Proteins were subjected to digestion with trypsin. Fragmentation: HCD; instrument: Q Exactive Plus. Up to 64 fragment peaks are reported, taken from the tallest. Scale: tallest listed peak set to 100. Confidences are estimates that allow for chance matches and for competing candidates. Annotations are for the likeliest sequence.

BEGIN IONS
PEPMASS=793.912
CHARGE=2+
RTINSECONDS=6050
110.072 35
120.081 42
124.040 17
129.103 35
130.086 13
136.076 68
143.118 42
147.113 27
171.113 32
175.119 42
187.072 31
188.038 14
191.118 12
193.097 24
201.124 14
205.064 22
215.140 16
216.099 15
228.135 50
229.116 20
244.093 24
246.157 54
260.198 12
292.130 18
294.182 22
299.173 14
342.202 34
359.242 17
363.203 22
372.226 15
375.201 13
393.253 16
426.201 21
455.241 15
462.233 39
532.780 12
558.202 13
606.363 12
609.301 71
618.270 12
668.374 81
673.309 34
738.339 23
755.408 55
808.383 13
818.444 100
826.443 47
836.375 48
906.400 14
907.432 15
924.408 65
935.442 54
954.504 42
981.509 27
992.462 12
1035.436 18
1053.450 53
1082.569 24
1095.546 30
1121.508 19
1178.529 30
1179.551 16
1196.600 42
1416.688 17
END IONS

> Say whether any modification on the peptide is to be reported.
The answer is no.

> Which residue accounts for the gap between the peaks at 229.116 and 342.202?
The gap comes to 113.086. The residue that fits is leucine or isoleucine (L/I), residue mass 113.084.

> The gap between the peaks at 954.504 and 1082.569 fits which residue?
The spacing of 128.065 matches glutamine (Q), whose residue mass is 128.059.

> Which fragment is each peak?
668.374: y6, 136.076: imm Y, 755.408: y7, 826.443: y8, 175.119: y1, 954.504: y9, 342.202: b3, 1095.546: b10-H2O, 1082.569: y10, 229.116: b2, 359.242: y3, 201.124: a2, 532.780: y10-H2O 2+

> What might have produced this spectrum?
1. IDLYQQASPPDALR	0.99

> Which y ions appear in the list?
y1, y3, y6, y7, y8, y9 and y10.